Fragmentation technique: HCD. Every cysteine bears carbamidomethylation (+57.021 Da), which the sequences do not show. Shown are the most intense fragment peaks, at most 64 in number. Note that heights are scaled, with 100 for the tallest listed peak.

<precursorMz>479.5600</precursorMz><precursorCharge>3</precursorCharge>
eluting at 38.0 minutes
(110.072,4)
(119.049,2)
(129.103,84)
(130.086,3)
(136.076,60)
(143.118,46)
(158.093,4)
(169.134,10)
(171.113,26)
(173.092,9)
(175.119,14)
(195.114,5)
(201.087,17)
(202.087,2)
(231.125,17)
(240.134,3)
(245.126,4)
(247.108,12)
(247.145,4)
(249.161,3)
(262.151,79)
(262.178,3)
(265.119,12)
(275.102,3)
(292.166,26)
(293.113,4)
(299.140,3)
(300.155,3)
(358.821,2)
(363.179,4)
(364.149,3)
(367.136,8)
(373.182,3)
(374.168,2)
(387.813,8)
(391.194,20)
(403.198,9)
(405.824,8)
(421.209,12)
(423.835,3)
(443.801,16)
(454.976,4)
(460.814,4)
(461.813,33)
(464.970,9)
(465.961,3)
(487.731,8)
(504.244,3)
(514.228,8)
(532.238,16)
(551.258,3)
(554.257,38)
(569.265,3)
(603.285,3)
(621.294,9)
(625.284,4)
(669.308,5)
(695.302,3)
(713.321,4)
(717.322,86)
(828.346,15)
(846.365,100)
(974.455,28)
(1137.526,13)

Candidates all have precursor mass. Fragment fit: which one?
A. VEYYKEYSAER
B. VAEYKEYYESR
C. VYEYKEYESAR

Selected: B, VAEYKEYYESR.

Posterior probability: 0.99
Labelled peaks: immonium Y 136.076, a2 143.118, y1-17 158.093, b2 171.113, internal AE-28 173.092, y1 175.119, internal AE 201.087, y2-17 245.126, y2 262.151, internal EY-28 265.119, internal EY-18 275.102, internal YK 292.166, internal EY 293.113, b3 300.155, internal AEY 364.149, y3-18 373.182, y3-17 374.168, y3 391.194, internal EYK-18 403.198, internal EYK 421.209, y7^2 487.731, y4 554.257, y8^2 569.265, y10^2 669.308, y5 717.322, y6-18 828.346, y6 846.365, y7 974.455, y8 1137.526